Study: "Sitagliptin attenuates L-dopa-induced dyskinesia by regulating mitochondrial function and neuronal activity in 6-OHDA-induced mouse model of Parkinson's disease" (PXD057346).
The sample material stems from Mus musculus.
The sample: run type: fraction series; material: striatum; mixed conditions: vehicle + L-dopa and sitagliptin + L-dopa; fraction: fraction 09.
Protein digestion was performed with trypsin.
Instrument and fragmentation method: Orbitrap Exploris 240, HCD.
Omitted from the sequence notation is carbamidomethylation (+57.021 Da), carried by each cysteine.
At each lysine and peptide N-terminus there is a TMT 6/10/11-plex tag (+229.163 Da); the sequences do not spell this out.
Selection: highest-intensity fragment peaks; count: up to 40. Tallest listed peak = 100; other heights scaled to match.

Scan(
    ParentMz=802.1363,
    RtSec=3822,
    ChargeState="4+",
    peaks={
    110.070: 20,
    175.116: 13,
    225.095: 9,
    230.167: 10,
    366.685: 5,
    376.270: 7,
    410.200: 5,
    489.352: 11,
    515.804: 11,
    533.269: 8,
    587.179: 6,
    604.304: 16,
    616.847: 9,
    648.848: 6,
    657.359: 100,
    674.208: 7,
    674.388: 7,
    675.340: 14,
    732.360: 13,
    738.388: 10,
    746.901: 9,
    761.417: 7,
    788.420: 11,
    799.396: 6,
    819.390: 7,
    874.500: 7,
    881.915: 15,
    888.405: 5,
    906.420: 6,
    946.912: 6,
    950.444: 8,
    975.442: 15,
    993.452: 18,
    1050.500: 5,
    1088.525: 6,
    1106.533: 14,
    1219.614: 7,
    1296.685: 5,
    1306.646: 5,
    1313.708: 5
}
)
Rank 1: SSEAAGSSSLISHCSSDPADRLSPFLAAR [high, 99%]
Formula: C131[13C]4H218N39[15N]O48S
Theoretical neutral mass: 3204.5672 Da
Precursor mass error: -15.9 ppm
Share of listed intensity explained: 81%
Bonds covered: 17 of 28
Taxon: Mus musculus
Order taken from the database: S1-E3, C14-D17, P18-D20, P24-A28
Assigned peaks:
y12²⁺ 657.359
imm H 110.070
b9 993.452
b4 604.304
b9-H2O 975.442
y16²⁺ 881.915
b5 675.340
b10 1106.533
b6 732.360
y1 175.116
y9²⁺ 515.804
whole tag 230.167
int SH 225.095
b3 533.269
y17²⁺ 950.444
y8 874.500
b7 819.390
y7 761.417
y6 674.388
b11 1219.614
b10-H2O 1088.525
b8 906.420
b17²⁺ 946.912
y12-NH3²⁺ 648.848
y19²⁺ 1050.500
b12 1306.646
y12 1313.708
y12-NH3 1296.685
b8-H2O 888.405